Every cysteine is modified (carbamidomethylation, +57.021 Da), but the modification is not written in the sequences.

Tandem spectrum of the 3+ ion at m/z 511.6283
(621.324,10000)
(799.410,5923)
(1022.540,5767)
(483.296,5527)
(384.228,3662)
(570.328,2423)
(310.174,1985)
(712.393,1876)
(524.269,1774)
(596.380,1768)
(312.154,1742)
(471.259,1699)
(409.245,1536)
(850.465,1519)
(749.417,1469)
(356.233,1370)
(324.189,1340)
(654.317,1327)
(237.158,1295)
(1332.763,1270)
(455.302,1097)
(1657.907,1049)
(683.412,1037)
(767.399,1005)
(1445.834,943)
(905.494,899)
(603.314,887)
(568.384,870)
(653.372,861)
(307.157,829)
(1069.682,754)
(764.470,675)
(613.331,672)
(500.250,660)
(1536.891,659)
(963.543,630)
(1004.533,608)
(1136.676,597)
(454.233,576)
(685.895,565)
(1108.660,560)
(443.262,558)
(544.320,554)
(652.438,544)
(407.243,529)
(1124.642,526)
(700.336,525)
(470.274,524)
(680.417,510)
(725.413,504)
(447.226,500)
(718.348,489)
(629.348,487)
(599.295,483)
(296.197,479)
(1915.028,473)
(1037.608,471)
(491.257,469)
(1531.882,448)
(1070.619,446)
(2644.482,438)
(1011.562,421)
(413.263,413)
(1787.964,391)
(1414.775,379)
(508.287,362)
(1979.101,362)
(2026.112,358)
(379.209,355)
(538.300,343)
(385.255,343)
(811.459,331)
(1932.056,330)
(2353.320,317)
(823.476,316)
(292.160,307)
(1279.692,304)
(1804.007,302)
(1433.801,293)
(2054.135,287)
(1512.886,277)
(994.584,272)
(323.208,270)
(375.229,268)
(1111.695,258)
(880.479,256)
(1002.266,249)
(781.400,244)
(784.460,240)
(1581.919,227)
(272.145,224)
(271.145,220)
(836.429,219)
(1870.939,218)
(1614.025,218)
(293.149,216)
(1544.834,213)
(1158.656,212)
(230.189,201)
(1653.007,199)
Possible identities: {"N[Ammonia-loss]ILFVITKPDVYK": "low"}
Precursor neutral mass: 1531.863 Da
Annotation: 293.149 (y2-NH3) | 296.197 (a3) | 310.174 (y2) | 312.154 (internal PDV) | 324.189 (b3) | 409.245 (y3) | 443.262 (a4) | 454.233 (b4-NH3) | 471.259 (b4) | 524.269 (y4) | 570.328 (b5) | 603.314 (y5-H2O) | 621.324 (y5) | 653.372 (y11-NH3(2+)) | 683.412 (b6) | 749.417 (y6) | 784.460 (b7) | 850.465 (y7) | 963.543 (y8) | 1124.642 (b10)

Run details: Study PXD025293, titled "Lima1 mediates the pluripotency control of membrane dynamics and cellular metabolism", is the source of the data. The biological source of the sample is Mus musculus. Recorded for this sample: treatment: proximity-dependent biotinylation of Lima1 interactors; extract: anti-biotin antibody enrichment of biotinylated peptides. The protease here was trypsin. The measurements were made on timsTOF Pro. Peaks come from MaxQuant's processed lists, in which most multiply charged fragments are given as 1+.